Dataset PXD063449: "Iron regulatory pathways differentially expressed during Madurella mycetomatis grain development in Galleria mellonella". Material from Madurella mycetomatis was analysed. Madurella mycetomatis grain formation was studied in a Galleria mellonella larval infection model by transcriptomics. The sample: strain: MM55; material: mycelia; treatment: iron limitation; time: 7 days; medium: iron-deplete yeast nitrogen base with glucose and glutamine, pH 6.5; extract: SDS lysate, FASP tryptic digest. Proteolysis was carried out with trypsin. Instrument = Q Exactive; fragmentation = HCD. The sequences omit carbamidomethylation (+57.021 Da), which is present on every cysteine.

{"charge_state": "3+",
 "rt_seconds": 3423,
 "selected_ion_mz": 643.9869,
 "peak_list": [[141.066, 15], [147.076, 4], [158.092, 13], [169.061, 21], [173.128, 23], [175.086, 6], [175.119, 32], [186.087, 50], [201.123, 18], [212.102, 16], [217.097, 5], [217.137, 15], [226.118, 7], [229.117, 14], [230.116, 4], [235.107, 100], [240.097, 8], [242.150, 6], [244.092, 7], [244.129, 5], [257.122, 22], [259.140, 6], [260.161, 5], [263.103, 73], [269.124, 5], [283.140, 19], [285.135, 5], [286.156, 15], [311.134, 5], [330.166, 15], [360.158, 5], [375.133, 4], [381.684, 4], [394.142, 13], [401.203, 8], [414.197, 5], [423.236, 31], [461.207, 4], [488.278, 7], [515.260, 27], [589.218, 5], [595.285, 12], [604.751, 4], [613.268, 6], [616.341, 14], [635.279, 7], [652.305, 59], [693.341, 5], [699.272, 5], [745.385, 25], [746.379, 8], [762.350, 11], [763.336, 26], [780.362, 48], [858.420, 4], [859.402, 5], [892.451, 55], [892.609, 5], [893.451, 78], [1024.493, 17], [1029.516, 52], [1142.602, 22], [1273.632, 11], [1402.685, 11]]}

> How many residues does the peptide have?
Length: 17 residues.

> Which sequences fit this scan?
ANAATVEMIHFEQAIER - almost certain, 99%

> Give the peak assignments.
a2	158.092
b2-NH3	169.061
y1	175.119
b2	186.087
internal AAT-H2O	226.118
b3-NH3	240.097
internal AAT	244.129
b3	257.122
y2-H2O	286.156
b4-NH3	311.134
internal TVE	330.166
internal VEM	360.158
internal ATVE	401.203
internal TVEM	461.207
y4	488.278
y8(2+)	515.260
y5	616.341
y11-NH3(2+)	693.341
y6	745.385
y7	892.451
y8	1029.516
y9	1142.602
y10	1273.632
y11	1402.685

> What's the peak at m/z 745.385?
m/z 745.385, ion y6, the last 6 residues (EQAIER), charge 1+.